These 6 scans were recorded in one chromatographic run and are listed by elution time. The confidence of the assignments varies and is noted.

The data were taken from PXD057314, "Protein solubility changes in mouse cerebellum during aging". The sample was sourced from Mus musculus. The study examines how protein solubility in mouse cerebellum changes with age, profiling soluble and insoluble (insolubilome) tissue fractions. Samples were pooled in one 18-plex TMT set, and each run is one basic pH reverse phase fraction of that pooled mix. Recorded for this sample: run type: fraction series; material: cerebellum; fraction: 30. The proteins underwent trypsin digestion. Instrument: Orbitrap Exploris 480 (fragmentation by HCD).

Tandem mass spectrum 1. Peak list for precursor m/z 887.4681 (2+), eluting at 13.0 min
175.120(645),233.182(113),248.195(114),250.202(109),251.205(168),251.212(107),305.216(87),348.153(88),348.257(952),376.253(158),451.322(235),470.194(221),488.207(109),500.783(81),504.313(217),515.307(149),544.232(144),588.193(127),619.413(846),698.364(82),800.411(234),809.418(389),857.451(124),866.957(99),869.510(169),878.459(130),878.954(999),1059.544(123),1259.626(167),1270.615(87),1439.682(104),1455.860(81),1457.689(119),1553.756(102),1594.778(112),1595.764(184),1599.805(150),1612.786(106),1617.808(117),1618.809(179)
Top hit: (tmtpro)-AQGPSGQEAESPRR, fairly confident
Modifications: a TMTpro tag on the N-terminus; Protein: Protein bassoon (Bsn, O88737); Position in protein: 111-124; Measured neutral mass: 1772.922 Da
Fragment assignments: y1 = 175.12; cleaved tag = 305.22; a1 = 348.26; b1 = 376.25; b2 = 504.31; y4 = 515.31; y6-NH3 = 698.36; b13 2+ = 800.41; precursor-H2O 2+ = 878.46; precursor-NH3 2+ = 878.95; b8 = 1059.54; b10 = 1259.63; y12 = 1270.62; b13 = 1599.81

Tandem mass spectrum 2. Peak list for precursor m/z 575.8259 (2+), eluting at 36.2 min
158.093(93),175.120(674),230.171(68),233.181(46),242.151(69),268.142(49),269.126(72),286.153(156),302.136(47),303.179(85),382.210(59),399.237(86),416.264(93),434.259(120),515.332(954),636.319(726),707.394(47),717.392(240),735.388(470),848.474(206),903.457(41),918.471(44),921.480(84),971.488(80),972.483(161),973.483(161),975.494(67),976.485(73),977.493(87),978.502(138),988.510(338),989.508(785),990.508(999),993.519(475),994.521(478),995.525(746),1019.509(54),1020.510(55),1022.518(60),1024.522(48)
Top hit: (tmtpro)-ESDVLQR, confident
Modifications: a TMTpro tag on the N-terminus; Measured neutral mass: 1149.637 Da
Fragment assignments: y1-NH3 = 158.09; y1 = 175.12; int LQ = 242.15; y2-NH3 = 286.15; int SDV = 302.14; y2 = 303.18; y3-NH3 = 399.24; y3 = 416.26; b1 = 434.26; y4 = 515.33; b3 = 636.32; a4 = 707.39; y6 = 717.39; b4 = 735.39; b5 = 848.47

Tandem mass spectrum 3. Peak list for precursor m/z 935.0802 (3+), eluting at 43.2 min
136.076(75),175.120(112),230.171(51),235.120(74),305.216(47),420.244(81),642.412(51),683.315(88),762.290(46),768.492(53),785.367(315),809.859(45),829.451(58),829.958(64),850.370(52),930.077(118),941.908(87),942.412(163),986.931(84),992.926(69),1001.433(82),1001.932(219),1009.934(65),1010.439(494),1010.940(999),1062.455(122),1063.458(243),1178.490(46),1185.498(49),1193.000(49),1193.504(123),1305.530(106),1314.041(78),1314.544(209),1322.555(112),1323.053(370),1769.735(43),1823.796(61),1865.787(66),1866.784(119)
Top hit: (tmtpro)-DYSDHPSGGSYRDSYESYGNSR, tentative
Measured neutral mass: 2802.219 Da
Fragment assignments: Y immonium = 136.08; y1 = 175.12; cleaved tag = 305.22; b1 = 420.24; y6 = 683.32; b4 = 785.37; y18-NH3 2+ = 1001.43; y18 2+ = 1009.93; y9 = 1062.46

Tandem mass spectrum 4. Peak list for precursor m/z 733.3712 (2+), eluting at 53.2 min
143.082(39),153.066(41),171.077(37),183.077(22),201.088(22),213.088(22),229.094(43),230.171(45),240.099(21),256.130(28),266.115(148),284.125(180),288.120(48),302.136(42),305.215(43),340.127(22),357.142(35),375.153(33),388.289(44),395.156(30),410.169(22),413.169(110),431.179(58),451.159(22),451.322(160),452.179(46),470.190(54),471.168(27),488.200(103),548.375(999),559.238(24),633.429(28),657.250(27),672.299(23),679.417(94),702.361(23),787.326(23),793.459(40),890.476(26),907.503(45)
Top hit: (ac)-ASTEGANNMPK(tmtpro), confident
Modifications: acetylation on the N-terminus and a TMTpro tag on K11; Protein: Excitatory amino acid transporter 2 (Slc1a2, P43006); Position in protein: 2-12; Measured neutral mass: 1464.728 Da
Fragment assignments: b2-H2O = 183.08; b2 = 201.09; int NN = 229.09; b3-H2O = 284.13; int TEG = 288.12; b3 = 302.14; cleaved tag = 305.22; int STEG = 375.15; b4-H2O = 413.17; b4 = 431.18; y1 = 451.32; b5-H2O = 470.19; b5 = 488.20; y2 = 548.38; b6 = 559.24; y3 = 679.42; b8 = 787.33; y4 = 793.46; y5-NH3 = 890.48; y5 = 907.50

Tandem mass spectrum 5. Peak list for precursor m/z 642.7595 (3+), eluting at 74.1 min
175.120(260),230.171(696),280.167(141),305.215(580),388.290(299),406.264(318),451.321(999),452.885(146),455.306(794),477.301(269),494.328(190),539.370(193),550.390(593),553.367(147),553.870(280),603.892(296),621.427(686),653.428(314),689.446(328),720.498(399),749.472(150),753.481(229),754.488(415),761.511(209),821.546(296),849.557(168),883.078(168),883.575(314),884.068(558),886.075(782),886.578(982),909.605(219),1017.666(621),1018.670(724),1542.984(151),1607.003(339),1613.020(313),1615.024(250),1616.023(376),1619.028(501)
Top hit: (tmtpro)-TAK(tmtpro)PVTVAVK(tmtpro), confident
Modifications: a TMTpro tag on the N-terminus, a TMTpro tag on K3 and a TMTpro tag on K10; Protein: Fibroblast growth factor receptor 3 (Fgfr3, Q61851); Position in protein: 493-502; Measured neutral mass: 1925.257 Da
Fragment assignments: cleaved tag = 305.22; b1 = 406.26; y1 = 451.32; b3 2+ = 455.31; b2 = 477.30; y2 = 550.39; b5 2+ = 553.37; b6 2+ = 603.89; y3 = 621.43; b7 2+ = 653.43; y4 = 720.50; y5 = 821.55; b3 = 909.61; y7 = 1017.67; y7 13C = 1018.67

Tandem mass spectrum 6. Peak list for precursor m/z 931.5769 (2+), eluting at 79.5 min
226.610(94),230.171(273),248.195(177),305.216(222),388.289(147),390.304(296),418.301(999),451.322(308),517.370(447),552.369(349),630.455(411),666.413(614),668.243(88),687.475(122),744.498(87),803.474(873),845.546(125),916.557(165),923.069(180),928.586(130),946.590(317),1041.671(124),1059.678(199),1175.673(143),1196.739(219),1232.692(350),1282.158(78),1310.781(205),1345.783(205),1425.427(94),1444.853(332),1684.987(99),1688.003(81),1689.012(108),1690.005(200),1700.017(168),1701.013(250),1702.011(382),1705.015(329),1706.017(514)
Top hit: (tmtpro)-IVLGGTTIHNTK(tmtpro), confident
Modifications: a TMTpro tag on the N-terminus and a TMTpro tag on K12; Protein: Vacuolar protein sorting-associated protein 45 (Vps45, P97390); Position in protein: 530-541; Measured neutral mass: 1861.139 Da
Fragment assignments: cleaved tag = 305.22; a1 = 390.30; b1 = 418.30; y1 = 451.32; b2 = 517.37; y2 = 552.37; b3 = 630.46; y3 = 666.41; b4 = 687.48; b5 = 744.50; y4 = 803.47; b6 = 845.55; y5 = 916.56; precursor-NH3 2+ = 923.07; b7-H2O = 928.59; b7 = 946.59; b8-H2O = 1041.67; b8 = 1059.68; y8 = 1175.67; b9 = 1196.74; y9 = 1232.69; b10 = 1310.78; y10 = 1345.78; y11 = 1444.85